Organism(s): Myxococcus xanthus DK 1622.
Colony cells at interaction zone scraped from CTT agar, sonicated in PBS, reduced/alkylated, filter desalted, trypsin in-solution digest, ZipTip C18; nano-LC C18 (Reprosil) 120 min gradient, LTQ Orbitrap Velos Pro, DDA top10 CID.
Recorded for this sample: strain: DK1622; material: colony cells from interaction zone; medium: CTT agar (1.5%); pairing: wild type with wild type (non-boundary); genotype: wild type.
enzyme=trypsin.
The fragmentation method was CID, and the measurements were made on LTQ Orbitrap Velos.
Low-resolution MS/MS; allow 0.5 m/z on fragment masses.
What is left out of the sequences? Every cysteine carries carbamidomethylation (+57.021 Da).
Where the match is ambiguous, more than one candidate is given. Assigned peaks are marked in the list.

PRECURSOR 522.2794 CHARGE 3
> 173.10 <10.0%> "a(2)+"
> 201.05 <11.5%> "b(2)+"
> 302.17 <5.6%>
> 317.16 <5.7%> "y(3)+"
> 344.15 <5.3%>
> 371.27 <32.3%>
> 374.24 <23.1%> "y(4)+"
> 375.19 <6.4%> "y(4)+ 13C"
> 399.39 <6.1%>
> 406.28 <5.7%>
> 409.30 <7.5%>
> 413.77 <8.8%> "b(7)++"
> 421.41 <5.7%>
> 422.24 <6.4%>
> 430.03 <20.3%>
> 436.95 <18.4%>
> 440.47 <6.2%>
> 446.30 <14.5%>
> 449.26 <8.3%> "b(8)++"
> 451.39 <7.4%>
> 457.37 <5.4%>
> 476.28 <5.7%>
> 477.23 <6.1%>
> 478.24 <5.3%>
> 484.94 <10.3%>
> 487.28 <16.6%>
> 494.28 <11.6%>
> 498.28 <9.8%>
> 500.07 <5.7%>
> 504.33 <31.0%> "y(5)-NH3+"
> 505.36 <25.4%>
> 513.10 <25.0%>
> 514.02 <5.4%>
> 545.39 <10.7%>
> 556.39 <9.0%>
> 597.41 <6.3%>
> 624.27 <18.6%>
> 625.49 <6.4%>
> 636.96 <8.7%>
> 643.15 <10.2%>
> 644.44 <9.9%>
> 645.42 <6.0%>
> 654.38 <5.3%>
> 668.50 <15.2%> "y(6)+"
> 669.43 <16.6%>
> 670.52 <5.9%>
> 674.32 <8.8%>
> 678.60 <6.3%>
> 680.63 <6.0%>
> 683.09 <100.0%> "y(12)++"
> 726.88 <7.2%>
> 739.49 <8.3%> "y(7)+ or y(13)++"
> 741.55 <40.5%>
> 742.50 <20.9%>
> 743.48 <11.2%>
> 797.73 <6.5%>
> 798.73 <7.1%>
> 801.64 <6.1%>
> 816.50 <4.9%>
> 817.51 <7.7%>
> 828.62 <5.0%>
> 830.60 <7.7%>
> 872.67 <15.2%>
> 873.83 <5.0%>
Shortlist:
  SLDRPEQAFFGVAK (confidence 0.99)
Formula: C71H109N19O21 | Theoretical neutral mass: 1563.8045 Da | Share of listed intensity explained: 29% | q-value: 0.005 | Measured neutral mass: 1563.816 Da | Termini: one end was not made by the enzyme | Residues the ladder does not order: S1-L2, D3-Q7, V12-K14